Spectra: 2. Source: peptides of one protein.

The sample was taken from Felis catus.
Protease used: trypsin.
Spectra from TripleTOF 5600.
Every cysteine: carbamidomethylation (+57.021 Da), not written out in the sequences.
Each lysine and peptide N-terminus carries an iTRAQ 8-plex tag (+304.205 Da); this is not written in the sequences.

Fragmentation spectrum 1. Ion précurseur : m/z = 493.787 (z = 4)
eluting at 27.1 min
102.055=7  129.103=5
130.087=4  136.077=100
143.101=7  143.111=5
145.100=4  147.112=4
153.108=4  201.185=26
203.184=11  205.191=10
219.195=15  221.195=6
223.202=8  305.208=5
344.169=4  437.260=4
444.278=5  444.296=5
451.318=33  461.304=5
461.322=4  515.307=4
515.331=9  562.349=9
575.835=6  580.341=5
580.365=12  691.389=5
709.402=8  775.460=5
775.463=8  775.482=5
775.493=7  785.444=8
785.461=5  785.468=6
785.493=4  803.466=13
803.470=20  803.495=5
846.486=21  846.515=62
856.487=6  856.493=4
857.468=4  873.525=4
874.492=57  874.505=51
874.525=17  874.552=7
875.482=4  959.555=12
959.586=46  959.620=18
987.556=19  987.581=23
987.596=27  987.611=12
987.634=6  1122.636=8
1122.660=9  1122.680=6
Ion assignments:
immonium E: 102.055
immonium Y: 136.077
y1: 451.318
b1: 461.322
b2-NH3: 515.331
y2-H2O: 562.349
b8++: 575.835
y2: 580.365
y3-H2O: 691.389
y3: 709.402
b5-H2O: 785.461
b5: 803.470
a6: 846.515
b6-H2O: 856.493
b6-NH3: 857.468
b6: 874.505
b7: 987.596
ID: RAPSSALYLEEK (prob. 0.99)

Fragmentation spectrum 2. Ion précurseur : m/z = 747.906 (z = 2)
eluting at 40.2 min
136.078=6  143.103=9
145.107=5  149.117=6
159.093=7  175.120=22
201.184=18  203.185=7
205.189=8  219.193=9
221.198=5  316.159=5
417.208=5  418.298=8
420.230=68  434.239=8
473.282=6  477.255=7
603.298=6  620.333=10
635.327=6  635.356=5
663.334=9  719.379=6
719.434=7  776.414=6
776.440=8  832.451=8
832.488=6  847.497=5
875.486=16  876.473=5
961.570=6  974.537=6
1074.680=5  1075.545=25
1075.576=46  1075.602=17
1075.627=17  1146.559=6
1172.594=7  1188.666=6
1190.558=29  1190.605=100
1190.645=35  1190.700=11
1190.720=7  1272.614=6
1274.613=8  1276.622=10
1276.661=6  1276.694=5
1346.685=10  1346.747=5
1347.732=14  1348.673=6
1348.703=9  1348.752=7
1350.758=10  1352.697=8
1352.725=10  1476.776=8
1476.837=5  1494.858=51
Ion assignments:
immonium W: 159.093
y1: 175.120
y3-NH3: 316.159
y4-NH3: 417.208
b1: 420.230
y4: 434.239
b2: 477.255
y5-NH3: 603.298
a3: 635.356
b3: 663.334
y6: 719.379
b4: 776.414
y7: 832.451
a5: 847.497
b5: 875.486
y9: 1075.576
ID: DGWLVWTGTR (prob. 0.99)

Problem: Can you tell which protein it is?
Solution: Coronin (LOC101093982, A0ABI7WHQ9).

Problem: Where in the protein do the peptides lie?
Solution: DGWLVWTGTR (215-224), RAPSSALYLEEK (874-885).

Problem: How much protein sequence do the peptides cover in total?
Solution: 22 out of 925 residues (2%).